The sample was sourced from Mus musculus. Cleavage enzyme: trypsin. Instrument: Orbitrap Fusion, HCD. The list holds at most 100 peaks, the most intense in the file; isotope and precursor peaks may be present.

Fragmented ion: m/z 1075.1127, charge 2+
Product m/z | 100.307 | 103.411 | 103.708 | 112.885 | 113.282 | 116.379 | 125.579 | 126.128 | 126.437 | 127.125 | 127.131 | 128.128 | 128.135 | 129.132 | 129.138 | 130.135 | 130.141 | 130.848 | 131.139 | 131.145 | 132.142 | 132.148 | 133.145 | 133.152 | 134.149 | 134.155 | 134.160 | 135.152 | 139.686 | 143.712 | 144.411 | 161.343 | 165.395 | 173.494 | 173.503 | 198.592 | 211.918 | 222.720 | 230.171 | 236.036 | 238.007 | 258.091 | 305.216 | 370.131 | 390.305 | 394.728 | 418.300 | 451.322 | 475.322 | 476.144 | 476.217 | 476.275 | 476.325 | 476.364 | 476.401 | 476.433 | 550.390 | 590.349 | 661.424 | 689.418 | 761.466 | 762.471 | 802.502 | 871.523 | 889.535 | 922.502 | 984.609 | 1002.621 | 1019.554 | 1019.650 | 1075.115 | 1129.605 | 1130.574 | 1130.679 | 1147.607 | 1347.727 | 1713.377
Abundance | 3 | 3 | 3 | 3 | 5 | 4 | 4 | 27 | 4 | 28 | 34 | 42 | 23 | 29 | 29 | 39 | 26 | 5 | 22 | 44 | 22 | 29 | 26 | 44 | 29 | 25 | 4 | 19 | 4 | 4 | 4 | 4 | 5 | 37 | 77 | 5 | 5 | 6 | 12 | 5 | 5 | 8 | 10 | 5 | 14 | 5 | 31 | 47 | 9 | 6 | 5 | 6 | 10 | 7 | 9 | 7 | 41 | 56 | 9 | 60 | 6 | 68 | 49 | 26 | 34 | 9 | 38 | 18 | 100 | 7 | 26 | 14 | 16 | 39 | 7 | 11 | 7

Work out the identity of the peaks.
tag reporter (126.13), tag reporter (127.13), tag reporter (127.13), tag reporter (128.13), tag reporter (128.14), tag reporter (129.13), tag reporter (129.14), tag reporter (130.14), tag reporter (130.14), tag reporter (131.14), tag reporter (131.15), tag reporter (132.14), tag reporter (132.15), tag reporter (133.15), tag reporter (133.15), tag reporter (134.15), tag reporter (134.16), tag reporter (134.16), tag reporter (135.15), internal-PC[Carbamidomethyl] (258.09), whole tag (305.22), a1 (390.31), b1 (418.30), y1 (451.32), b2 (475.32), y2 (550.39), b3 (590.35), a4 (661.42), b4 (689.42), y4 (762.47), b5 (802.50), b6-H2O (871.52), b6 (889.54), y5 (922.50), b7-H2O (984.61), b7 (1002.62), y6 (1019.55), precursor^2 (1075.12), y7-H2O (1129.61), b8 (1130.68), y7 (1147.61), y9 (1347.73)

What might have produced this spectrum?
{"[TMTpro]-LGDVISIQPC[Carbamidomethyl]PDVK[TMTpro]": "firm, 99%"}

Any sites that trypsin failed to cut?
The peptide contains none.

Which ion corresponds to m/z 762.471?
It is y4 at m/z 762.471: the last 4 residues (PDVK), charge 1+.

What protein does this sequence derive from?
Transitional endoplasmic reticulum ATPase (Vcp, Q01853), residues 96 to 109.